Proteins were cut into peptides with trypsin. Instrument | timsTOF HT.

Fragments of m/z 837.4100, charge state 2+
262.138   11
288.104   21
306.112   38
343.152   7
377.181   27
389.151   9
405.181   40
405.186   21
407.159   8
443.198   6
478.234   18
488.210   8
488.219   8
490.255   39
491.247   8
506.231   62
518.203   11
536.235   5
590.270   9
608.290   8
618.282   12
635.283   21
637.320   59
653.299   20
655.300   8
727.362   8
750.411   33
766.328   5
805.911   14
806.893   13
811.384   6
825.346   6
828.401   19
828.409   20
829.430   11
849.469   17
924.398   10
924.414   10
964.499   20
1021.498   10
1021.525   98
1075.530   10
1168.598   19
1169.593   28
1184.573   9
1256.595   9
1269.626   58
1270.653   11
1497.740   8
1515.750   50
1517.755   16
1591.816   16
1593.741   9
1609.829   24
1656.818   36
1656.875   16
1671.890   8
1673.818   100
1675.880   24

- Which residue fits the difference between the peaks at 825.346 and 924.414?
  A residue mass of 99.068, that of valine (V), matches the observed gap of 99.068.

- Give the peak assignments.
  262.138,y2+
288.104,b3-H2O+
306.112,b3+
405.181,b4+
478.234,a5+
488.219,b5-H2O+
490.255,y4+
506.231,b5+
635.283,b6-H2O+
637.320,y5+
653.299,b6+
750.411,y6+
825.346,b8+
828.401,precursor-H2O++
849.469,y7+
924.414,b9+
964.499,y8+
1021.525,y9+
1168.598,y10+
1184.573,b11+
1269.626,y11+
1497.740,y13-H2O+
1515.750,y13+
1673.818,precursor+

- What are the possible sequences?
  GTM[Oxidation]VTFGDVLFDLDK, almost certain